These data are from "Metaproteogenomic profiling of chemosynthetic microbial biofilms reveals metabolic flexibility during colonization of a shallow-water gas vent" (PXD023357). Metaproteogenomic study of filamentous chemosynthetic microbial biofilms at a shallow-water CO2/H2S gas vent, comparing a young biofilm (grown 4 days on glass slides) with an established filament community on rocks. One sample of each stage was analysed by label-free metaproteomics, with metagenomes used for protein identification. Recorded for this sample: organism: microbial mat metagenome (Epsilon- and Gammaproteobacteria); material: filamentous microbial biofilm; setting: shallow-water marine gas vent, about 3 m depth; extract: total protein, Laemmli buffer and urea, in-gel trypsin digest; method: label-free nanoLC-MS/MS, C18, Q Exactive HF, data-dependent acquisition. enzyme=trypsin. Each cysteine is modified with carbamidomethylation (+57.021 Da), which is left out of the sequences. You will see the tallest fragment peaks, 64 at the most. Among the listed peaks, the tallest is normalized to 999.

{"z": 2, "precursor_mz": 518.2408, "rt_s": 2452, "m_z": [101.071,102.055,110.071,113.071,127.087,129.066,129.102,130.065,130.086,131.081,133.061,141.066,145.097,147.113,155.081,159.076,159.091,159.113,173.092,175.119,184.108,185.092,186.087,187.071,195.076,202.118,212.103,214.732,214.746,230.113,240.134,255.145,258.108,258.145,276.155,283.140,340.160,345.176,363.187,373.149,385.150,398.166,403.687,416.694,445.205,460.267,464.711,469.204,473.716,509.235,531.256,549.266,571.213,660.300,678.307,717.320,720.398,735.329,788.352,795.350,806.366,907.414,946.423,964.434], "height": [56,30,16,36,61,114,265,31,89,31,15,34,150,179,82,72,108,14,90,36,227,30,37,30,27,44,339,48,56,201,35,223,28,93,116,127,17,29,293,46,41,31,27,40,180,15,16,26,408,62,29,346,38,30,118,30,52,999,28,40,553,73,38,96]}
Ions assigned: 101.071 = a2, 102.055 = immonium E, 129.066 = b2, 129.102 = y1-H2O, 130.086 = y1-NH3, 131.081 = int GT-CO, 141.066 = int GT-H2O, 145.097 = int TA-CO, 147.113 = y1, 155.081 = int TA-H2O, 159.076 = int GT, 159.091 = immonium W, 173.092 = int TA, 187.071 = int GE, 202.118 = a3, 212.103 = b3-H2O, 230.113 = b3, 258.108 = int AGE, 258.145 = y2-H2O, 276.155 = y2, 283.140 = b4-H2O, 340.160 = b5-H2O, 345.176 = y3-H2O, 363.187 = y3, 373.149 = int GEW, 403.687 = y7²⁺, 445.205 = y8-H2O²⁺, 469.204 = b6-H2O, 473.716 = y9-H2O²⁺, 509.235 = p-H2O²⁺, 531.256 = y4-H2O, 549.266 = y4, 660.300 = y5-H2O, 678.307 = y5, 717.320 = y6-H2O, 735.329 = y6, 788.352 = y7-H2O, 806.366 = y7, 907.414 = y8, 946.423 = y9-H2O, 964.434 = y9
Sequence: AGTAGEWSEK
Estimated probability: 99%
Calculated monoisotopic mass: 1034.4669 Da
Backbone bonds with an ion: 9 of 9
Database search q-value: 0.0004
Observed mass: 1034.467 Da